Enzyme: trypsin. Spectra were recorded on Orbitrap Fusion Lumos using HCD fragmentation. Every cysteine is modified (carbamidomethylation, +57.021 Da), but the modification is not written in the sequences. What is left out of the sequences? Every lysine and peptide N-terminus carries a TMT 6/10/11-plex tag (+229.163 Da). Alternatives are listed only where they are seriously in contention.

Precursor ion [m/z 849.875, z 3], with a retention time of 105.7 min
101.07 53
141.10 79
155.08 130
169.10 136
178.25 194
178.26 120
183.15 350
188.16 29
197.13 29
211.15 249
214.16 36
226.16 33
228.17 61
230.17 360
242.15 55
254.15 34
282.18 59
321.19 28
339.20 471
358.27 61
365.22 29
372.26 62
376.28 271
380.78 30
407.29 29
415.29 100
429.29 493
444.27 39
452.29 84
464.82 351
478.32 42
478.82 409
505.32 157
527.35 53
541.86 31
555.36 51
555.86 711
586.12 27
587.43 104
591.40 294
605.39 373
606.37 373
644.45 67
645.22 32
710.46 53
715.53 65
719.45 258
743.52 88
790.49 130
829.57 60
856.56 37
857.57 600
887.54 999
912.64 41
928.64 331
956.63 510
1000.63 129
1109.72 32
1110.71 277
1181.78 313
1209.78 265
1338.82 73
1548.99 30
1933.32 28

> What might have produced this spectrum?
KGVNVPGVPIQLPAITEK
Confidence in the match: 99%
Could also be: none

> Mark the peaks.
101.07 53 imm(Q)
141.10 79 internal-PA-CO
155.08 130 internal-PG
169.10 136 internal-PA
178.25 194 n/a
178.26 120 n/a
183.15 350 internal-PI-CO
188.16 29 n/a
197.13 29 internal-VP
211.15 249 internal-PI
214.16 36 internal-IQ-CO
226.16 33 n/a
228.17 61 n/a
230.17 360 tag ion
242.15 55 internal-IQ
254.15 34 internal-VPG
282.18 59 internal-LPA
321.19 28 n/a
339.20 471 internal-PIQ
358.27 61 y1-H2O
365.22 29 n/a
372.26 62 b3++
376.28 271 y1
380.78 30 n/a
407.29 29 n/a
415.29 100 n/a
429.29 493 b4++
444.27 39 y6++
452.29 84 internal-PIQL
464.82 351 n/a
478.32 42 n/a
478.82 409 b5++
505.32 157 y2
527.35 53 b6++
541.86 31 n/a
555.36 51 n/a
555.86 711 b7++
586.12 27 n/a
587.43 104 b1
591.40 294 n/a
605.39 373 b8++
606.37 373 y3
644.45 67 b2
645.22 32 n/a
710.46 53 b10++
715.53 65 a3
719.45 258 y4
743.52 88 b3
790.49 130 y5
829.57 60 a4
856.56 37 n/a
857.57 600 b4
887.54 999 y6
912.64 41 n/a
928.64 331 a5
956.63 510 b5
1000.63 129 y7
1109.72 32 n/a
1110.71 277 b7
1181.78 313 a8
1209.78 265 b8
1338.82 73 y10
1548.99 30 n/a
1933.32 28 n/a

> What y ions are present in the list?
y1, y2, y3, y4, y5, y6, y7 and y10.

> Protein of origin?
Pyruvate kinase (Dhaf_2755, B8FWG8), residues 155 to 172.

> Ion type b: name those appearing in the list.
b1, b2, b3, b4, b5, b6, b7, b8 and b10.

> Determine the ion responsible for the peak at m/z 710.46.
At m/z 710.46 the ion is b10++, which denotes the first 10 residues (KGVNVPGVPI), charge 2+.